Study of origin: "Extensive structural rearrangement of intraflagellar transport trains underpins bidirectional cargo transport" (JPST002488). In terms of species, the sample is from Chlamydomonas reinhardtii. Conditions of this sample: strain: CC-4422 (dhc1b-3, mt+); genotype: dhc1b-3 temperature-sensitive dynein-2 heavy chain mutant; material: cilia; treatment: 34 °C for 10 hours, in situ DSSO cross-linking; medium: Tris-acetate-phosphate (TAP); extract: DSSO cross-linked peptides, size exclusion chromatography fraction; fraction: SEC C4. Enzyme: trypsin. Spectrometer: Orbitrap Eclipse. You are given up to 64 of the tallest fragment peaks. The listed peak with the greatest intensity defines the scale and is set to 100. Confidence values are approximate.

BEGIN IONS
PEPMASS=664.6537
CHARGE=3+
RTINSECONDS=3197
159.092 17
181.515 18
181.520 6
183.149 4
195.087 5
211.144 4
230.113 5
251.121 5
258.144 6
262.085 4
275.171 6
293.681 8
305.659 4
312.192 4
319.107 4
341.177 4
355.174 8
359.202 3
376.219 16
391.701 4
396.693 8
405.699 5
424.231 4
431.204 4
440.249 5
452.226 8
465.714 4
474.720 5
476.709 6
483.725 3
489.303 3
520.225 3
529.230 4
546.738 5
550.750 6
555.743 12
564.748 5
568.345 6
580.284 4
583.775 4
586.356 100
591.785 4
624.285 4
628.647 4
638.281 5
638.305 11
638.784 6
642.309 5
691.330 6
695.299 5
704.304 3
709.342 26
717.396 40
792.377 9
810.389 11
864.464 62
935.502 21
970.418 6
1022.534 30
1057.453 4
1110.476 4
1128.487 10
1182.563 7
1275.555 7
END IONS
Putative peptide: GHSGLWATC[Carbamidomethyl]SAFMPLTQK
Chance of being right: 99%
Mods: carbamidomethylation on C9
Molecular formula: C88H134N24O25S2
Calculated monoisotopic mass: 1990.9393 Da
Precursor error: -0.0 ppm
Share of listed intensity explained: 85%
Backbone bonds with an ion: 13 of 17
From protein: EF-hand domain-containing protein (CHLRE_07g313850v5, A0A2K3DIJ7)
Position in protein: 244-261
Protein's organism: Chlamydomonas reinhardtii
Observed mass: 1990.939 Da
Annotation: 586.356 [y5], 864.464 [y7], 717.396 [y6], 1022.534 [y9], 709.342 [b7], 935.502 [y8], 159.092 [Imm-W], 376.219 [y3], 555.743 [b11-H2O++], 810.389 [b8], 638.305 [b6], 1128.487 [b11], 792.377 [b8-H2O], 396.693 [b8-H2O++], 452.226 [b5], 355.174 [b7++], 293.681 [y5++], 1182.563 [y10], 1275.555 [b12], 476.709 [b9-H2O++], 638.784 [b12++ isotope], 691.330 [b7-H2O], 258.144 [y2-NH3], 568.345 [y5-H2O], 275.171 [y2], 970.418 [b9], 405.699 [b8++], 564.748 [b11++], 642.309 [y11++], 638.281 [b12++], 440.249 [internal PLTQ], 230.113 [internal TQ], 195.087 [b2], 591.785 [y10++], 211.144 [internal PL], 183.149 [internal PL-CO], 312.192 [internal PLT], 1110.476 [b11-H2O], 529.230 [b10++], 424.231 [a5], 262.085 [internal TC[Carbamidomethyl]], 319.107 [internal C[Carbamidomethyl]SA], 1057.453 [b10], 520.225 [b10-H2O++], 359.202 [y6++], 489.303 [y4]